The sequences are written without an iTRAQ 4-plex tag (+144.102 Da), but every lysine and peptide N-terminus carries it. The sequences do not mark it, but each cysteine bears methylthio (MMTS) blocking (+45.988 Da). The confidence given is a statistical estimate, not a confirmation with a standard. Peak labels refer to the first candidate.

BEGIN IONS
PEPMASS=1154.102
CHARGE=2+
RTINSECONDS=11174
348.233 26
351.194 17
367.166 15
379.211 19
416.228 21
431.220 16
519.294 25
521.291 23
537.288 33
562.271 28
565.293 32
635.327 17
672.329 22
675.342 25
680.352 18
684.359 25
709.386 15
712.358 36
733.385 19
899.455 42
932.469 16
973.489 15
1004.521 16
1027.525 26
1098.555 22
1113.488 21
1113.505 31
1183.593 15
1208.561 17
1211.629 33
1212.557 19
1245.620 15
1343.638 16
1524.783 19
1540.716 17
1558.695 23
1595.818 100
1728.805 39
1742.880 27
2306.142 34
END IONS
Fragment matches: 379.211: b2+ | 416.228: y4+ | 537.288: a3+ | 565.293: b3+ | 684.359: a4+ | 712.358: b4+ | 1027.525: y10+ | 1098.555: y11+ | 1595.818: y15+ | 1742.880: y16+
Candidates:
- SFWFPTWLAQPAAMIPGSR	90%
Theoretical neutral mass: 2306.1792 Da | Matched intensity: 34% | Bonds covered: 6 of 18 | Measured neutral mass: 2306.189 Da

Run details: Sample species: Acidithiobacillus ferrooxidans ATCC 53993. Recorded for this sample: strain: ATCC 53993; material: cells; itraq mix: control (114), adapted to 100 mM CdSO4 (115), 60 min shock in 75 mM CdSO4 (116). Proteolytic enzyme: trypsin. Note that the instrument was TripleTOF 5600.